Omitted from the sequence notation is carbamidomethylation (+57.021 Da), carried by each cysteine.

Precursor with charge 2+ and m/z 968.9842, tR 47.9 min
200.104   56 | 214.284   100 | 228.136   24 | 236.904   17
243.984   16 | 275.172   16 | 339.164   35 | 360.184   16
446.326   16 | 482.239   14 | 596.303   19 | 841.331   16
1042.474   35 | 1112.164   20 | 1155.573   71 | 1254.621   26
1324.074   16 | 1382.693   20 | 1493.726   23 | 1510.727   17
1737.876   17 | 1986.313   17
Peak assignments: 275.172 y3; 596.303 y6; 1042.474 y10; 1155.573 y11; 1254.621 y12; 1382.693 y13; 1510.727 y14; 1737.876 y17; 200.104 b2; 1493.726 y14-NH3; 228.136 VQ internal
Sequence: AQAGVQQVLTDETTGYGAK (0.90)
PTMs: none | Theoretical neutral mass: 1935.9538 Da | Share of listed intensity explained: 53% | From protein: Uncharacterized protein Rv2091c (Rv2091c, P9WLJ5) | Position in protein: 175-193 | Observed mass: 1935.954 Da | Residues the ladder does not order: A1-Q2, A3-V5, T10-T13, T14-Y16, G17-K19

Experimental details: This sample is of Mycobacterium tuberculosis origin. Cells grown statically in Middlebrook 7H9 with OADC, bead-beating lysis, SDS/DTT, 1D SDS-PAGE, in-gel trypsin digestion (fractionated or total load), C18 cleanup; nano-LC C18 with Q Exactive HF, data-dependent top-25 HCD. Sample conditions: material: cells; medium: Middlebrook 7H9 with OADC; extract: whole-cell lysate, in-gel trypsin digest. Proteolysis: trypsin.